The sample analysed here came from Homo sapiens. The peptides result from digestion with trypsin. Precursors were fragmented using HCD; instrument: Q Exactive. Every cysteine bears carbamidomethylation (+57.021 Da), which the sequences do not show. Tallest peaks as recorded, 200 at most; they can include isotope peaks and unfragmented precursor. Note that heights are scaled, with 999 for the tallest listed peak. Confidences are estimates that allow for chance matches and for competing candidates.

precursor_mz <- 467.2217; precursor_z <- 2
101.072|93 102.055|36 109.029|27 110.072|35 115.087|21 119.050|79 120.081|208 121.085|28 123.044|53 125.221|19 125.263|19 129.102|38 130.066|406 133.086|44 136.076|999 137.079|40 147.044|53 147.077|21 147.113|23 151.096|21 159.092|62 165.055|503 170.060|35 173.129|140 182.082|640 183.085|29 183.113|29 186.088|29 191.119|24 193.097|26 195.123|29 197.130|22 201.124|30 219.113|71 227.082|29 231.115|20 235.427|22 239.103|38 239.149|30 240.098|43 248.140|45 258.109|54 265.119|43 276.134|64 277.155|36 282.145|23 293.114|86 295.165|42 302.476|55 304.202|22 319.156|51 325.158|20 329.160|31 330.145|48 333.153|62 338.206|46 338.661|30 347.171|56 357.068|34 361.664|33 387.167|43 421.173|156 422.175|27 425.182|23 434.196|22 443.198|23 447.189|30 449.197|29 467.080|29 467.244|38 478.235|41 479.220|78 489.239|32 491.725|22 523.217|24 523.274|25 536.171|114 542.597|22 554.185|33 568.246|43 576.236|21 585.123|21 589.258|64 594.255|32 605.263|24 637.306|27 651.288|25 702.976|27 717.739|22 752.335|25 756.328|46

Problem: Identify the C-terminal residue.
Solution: Tyrosine [Y].

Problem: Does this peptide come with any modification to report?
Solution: No, there is none to report.

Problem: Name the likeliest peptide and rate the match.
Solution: YEQFALY
Certainty: 95%

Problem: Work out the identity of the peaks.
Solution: 101.072 is imm(Q) | 102.055 is imm(E) | 120.081 is imm(F) | 121.085 is imm(F) 13C | 136.076 is imm(Y) | 137.079 is imm(Y) 13C | 182.082 is y1+ | 183.085 is y1+ 13C | 265.119 is a2+ | 277.155 is y2-H2O+ | 293.114 is b2+ | 295.165 is y2+ | 347.171 is internal-QFA | 421.173 is b3+ | 422.175 is b3+ 13C | 568.246 is b4+